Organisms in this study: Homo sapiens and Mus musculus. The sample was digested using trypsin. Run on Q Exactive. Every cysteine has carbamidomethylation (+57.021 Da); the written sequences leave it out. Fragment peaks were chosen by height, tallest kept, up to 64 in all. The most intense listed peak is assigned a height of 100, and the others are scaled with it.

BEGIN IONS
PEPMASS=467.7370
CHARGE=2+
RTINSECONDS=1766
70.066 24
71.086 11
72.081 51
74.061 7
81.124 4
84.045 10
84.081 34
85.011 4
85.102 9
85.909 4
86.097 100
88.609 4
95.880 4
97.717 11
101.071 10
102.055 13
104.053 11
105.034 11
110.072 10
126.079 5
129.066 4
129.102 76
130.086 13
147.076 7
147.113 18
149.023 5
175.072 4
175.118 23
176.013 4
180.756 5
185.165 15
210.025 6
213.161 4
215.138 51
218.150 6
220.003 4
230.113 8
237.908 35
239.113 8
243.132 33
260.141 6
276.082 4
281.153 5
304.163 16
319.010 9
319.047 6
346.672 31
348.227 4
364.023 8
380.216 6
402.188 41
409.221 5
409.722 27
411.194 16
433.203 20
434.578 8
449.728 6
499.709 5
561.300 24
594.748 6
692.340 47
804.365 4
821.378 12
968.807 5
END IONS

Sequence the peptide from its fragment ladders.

Precursor m/z 467.7370 at 2+ works out to 933.459 Da neutral mass.

From the C-terminus, the y series, with water plus one proton (19.018) as its origin:
y1 175.118: +156.100 = R
y2 304.163: +129.045 = E
y3 433.203: +129.040 = E
y4 561.300: +128.097 = K
y5 692.340: +131.040 = M
y6 821.378: +129.038 = E
The last y ion falls 113.09 short of MH+, which corresponds to L/I

Peptide: LEMKEER | calculated mass: 933.459 Da. The ladders do not distinguish L from I.

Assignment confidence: 99%
What each peak is:
m/z 84.05: immonium E-18
m/z 84.08: immonium K-17
m/z 86.10: immonium L/I
m/z 102.06: immonium E
m/z 104.05: immonium M
m/z 175.12: y1
m/z 215.14: a2
m/z 243.13: b2
m/z 260.14: internal-MK
m/z 281.15: y4(2+)
m/z 304.16: y2
m/z 346.67: y5(2+)
m/z 402.19: y6-18(2+)
m/z 411.19: y6(2+)
m/z 433.20: y3
m/z 561.30: y4
m/z 692.34: y5
m/z 804.37: y6-17
m/z 821.38: y6